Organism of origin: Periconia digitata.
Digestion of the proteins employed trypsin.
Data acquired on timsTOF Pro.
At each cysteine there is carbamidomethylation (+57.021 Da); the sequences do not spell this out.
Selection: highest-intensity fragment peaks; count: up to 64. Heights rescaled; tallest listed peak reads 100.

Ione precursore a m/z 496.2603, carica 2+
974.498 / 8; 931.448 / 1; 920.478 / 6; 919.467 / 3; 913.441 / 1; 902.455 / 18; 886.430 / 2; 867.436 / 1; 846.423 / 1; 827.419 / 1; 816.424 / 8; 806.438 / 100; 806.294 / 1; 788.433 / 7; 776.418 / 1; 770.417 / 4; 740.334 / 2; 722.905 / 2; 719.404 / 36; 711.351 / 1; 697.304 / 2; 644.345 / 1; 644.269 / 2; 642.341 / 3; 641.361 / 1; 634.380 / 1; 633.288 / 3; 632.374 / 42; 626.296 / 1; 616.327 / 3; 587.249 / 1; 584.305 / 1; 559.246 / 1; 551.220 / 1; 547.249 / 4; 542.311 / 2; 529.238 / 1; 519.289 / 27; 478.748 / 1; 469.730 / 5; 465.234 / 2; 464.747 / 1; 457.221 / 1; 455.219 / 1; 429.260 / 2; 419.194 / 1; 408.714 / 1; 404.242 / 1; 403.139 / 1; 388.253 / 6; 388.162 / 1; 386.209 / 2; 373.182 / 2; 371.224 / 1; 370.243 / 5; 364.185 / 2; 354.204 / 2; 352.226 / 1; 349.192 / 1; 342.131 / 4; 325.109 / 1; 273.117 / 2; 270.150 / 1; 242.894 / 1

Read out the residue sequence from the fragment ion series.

At charge 2+, a precursor m/z of 496.2603 gives a neutral mass of 990.506 Da.

Take water plus a proton (19.018) as the start and read the y series from the C-terminus:
y(n) 388.253: +369.235 = a stretch of undetermined residues
y(n) 519.289: +131.036 = M
y(n) 632.374: +113.085 = L/I
y(n) 719.404: +87.030 = S
y(n) 806.438: +87.034 = S
y(n) 920.478: +114.040 = N
Final y -> MH+: 71.04 = A

Sequence with mass gaps: ANSSLM<gap 369.235>. Leu and Ile weigh the same, so both are written L.

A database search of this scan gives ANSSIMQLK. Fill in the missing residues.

- QLK: calculated 369.238, observed 369.235
The whole peptide comes to 990.517 Da, against 990.506 measured.

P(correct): 99%
Identified fragments:
806.438  y7
632.374  y5
719.404  y6
519.289  y4
788.433  y7-H2O
920.478  y8
388.253  y3
370.243  y3-H2O
273.117  b3
455.219  b5-H2O
419.194  internal SSIM
371.224  y3-NH3
587.249  b6-NH3